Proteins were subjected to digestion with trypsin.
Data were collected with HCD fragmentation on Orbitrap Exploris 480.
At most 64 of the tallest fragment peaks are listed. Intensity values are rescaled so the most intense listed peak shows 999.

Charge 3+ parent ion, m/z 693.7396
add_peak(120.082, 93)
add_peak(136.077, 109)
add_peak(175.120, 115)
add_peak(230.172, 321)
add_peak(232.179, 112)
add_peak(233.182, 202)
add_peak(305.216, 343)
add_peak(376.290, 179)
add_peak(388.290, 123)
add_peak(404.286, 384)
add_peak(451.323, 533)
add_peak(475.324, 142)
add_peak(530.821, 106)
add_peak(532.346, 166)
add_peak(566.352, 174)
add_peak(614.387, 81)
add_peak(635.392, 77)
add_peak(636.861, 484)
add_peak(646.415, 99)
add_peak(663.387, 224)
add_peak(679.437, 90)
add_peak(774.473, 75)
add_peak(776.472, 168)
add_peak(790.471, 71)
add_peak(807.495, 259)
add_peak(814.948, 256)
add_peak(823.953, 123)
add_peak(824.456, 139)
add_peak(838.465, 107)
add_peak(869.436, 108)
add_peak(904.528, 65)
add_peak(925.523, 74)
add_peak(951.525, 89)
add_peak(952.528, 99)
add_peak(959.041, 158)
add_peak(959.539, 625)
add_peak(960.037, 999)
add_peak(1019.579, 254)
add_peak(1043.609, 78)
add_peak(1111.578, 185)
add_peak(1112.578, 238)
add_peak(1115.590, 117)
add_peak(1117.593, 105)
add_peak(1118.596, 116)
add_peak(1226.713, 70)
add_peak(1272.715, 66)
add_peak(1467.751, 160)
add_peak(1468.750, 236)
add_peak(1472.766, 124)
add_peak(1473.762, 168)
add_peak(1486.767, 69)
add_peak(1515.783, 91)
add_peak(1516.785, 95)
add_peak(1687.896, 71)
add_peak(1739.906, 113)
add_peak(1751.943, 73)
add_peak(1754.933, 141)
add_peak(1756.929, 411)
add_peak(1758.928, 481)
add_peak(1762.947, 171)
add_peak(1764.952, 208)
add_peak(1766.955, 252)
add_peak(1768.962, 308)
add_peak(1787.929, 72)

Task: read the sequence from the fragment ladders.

Precursor at m/z 693.7396 and 3+, hence neutral mass 2078.197 Da.

y ions read from the C-terminal end; the starting point is water plus a proton (19.018):
y1 451.323: +432.305 = K(+304.21)
y2 566.352: +115.029 = D
y3 679.437: +113.085 = L/I
y4 807.495: +128.058 = Q
y6 1019.579: +212.084 = tentatively D + P, order unknown
Remainder from the last y ion to MH+: 1059.63 = residues left unassigned

b ions read from the N-terminal end; the starting point is a proton (1.007):
b1 404.286: +403.279 = V with the terminal +304.21
b2 475.324: +71.038 = A
b3 532.346: +57.022 = G
b4 663.387: +131.041 = M
b5 776.472: +113.085 = L/I
b6 904.528: +128.056 = Q
b ion 1272.715: +368.187 = residues left unassigned

The complement of y 1019.579 lies 156.10 from b 904.528: R

Combined: [+304.2071]-VAGMLQR{212.084}QLDK[+304.2071]. These steps give only the mass of each gap. L stands for leucine or isoleucine, which have the same mass.

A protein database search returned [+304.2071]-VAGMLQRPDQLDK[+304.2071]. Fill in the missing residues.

PD accounts for the 212.084 gap (calc. 212.080).
Whole peptide: calculated 2078.180 Da, measured 2078.197.

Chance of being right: 99%
Ion assignments: whole tag (305.22), a1 (376.29), b1 (404.29), y1 (451.32), b2 (475.32), b7 2+ (530.82), b3 (532.35), y2 (566.35), a4 (635.39), b9 2+ (636.86), b4 (663.39), y3 (679.44), b5 (776.47), y4-NH3 (790.47), y4 (807.50), b12 2+ (814.95), y12 2+ (838.47), b6 (904.53), y6 (1019.58), b7-NH3 (1043.61), b9 (1272.72)